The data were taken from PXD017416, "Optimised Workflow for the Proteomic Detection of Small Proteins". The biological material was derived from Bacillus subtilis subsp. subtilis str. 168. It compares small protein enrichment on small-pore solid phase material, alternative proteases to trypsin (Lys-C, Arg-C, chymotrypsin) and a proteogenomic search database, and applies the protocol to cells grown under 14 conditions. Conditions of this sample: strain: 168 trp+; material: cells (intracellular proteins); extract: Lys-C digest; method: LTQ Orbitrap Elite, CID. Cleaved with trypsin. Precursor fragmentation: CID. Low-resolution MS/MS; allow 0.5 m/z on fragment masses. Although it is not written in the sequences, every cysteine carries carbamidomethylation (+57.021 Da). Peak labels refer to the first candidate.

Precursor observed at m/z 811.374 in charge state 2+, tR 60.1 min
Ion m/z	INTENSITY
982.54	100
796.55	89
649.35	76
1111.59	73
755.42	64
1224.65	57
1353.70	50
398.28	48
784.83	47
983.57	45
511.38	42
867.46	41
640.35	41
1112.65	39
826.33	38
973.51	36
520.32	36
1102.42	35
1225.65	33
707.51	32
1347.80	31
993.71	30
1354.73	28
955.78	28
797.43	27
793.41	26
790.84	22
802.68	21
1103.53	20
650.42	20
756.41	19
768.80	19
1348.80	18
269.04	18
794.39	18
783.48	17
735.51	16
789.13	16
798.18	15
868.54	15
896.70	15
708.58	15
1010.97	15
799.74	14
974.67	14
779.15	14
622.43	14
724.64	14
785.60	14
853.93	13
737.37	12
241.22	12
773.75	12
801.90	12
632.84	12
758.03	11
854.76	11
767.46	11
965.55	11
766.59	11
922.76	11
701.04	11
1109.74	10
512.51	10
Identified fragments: 520.32 y5, 649.35 y6 +E, 796.55 y7 +F, 826.33 b7, 973.51 b8 +F, 1102.42 b9 +E, 1347.80 b11 +NM, 802.68 p-H2O++, 650.42 y6 isotope, 797.43 y7 isotope, 974.67 b8 isotope, 1103.53 b9 isotope, 1348.80 b11 isotope
Potential peptides:
1. EIELEDPFENMGAK 90%
Modified residues: none
Monoisotopic mass: 1620.7341 Da
Intensity explained: 26%
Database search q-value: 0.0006
Protein: GroEL (groEL, R9S3S1)
Position in protein: 28-41
Species: Bacillus subtilis
Observed mass: 1620.733 Da